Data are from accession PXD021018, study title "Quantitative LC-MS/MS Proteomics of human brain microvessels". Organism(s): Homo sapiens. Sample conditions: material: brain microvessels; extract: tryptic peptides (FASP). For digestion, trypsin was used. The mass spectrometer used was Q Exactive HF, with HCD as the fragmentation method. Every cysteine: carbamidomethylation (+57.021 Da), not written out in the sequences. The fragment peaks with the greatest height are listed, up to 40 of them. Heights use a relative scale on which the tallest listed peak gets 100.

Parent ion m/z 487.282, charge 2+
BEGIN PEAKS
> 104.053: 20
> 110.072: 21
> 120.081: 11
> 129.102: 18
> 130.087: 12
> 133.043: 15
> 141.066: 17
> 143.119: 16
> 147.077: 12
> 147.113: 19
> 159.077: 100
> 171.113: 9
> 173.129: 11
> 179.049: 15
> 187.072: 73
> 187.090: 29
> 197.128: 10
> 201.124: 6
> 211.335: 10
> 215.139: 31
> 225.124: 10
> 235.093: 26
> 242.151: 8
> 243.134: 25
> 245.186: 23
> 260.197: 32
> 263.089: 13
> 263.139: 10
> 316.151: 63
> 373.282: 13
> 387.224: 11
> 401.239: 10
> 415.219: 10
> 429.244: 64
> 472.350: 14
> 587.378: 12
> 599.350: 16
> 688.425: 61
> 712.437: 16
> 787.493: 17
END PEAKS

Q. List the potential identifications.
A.
1. DAVTDVIIK: 99%

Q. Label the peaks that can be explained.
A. {"y1-H2O": 129.102, "y1-NH3": 130.087, "y1": 147.113, "a2": 159.077, "b2": 187.072, "y2": 260.197, "internal-VTD": 316.151, "y3": 373.282, "internal-VTDV": 415.219, "y4": 472.350, "y5": 587.378, "y6": 688.425, "y7": 787.493}

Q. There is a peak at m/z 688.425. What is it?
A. m/z 688.425 is identified as y6, representing the last 6 residues (TDVIIK), charge 1+.

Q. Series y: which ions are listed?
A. y1, y2, y3, y4, y5, y6 and y7.

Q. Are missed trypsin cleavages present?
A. Zero missed sites.

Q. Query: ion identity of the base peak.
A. m/z 159.077 is assigned as a2, that is, the first 2 residues (DA), charge 1+, minus CO.